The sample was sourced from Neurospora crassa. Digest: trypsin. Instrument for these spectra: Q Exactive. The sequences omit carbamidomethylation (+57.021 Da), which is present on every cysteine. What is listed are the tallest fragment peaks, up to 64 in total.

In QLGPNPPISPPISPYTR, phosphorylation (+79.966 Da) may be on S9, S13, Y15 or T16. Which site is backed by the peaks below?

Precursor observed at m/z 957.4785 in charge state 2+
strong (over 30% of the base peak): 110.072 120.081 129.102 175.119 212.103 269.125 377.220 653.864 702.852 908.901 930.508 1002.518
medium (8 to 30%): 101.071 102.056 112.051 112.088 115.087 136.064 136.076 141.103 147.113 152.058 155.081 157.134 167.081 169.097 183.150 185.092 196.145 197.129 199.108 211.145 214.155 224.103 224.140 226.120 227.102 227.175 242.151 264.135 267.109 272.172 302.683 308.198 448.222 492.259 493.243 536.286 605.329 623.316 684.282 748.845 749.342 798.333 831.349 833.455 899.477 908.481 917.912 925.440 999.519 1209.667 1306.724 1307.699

Modified at S9: QLGPNPPIS[Phospho]PPISPYTR. Placement on S9 fits y5 at 623.316, y7 at 833.455 and y8 at 930.508; placement on S13 does not. Take y4 at 536.286, y5 at 623.316 and y8 at 930.508: this evidence fits S9 and not Y15. S9, not T16, is consistent with y4 at 536.286, y5 at 623.316 and y8 at 930.508.

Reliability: 0.99
Fragment matches: a1 = 101.071, imm R-NH3 = 112.088, imm Y = 136.076, internal GP = 155.081, internal SP-H2O = 167.081, y1 = 175.119, internal PI-CO = 183.150, internal SP = 185.092, internal PI = 211.145, internal PN = 212.103, a2 = 214.155, b2-H2O = 224.140, b2 = 242.151, internal GPN = 269.125, internal PPI = 308.198, b5-H2O = 492.259, b5-NH3 = 493.243, y4 = 536.286, y5 = 623.316, y12-H3PO4 2+ = 653.864, y12 2+ = 702.852, y7 = 833.455, y8 = 930.508, y11-H3PO4 = 1209.667, y12-H3PO4 = 1306.724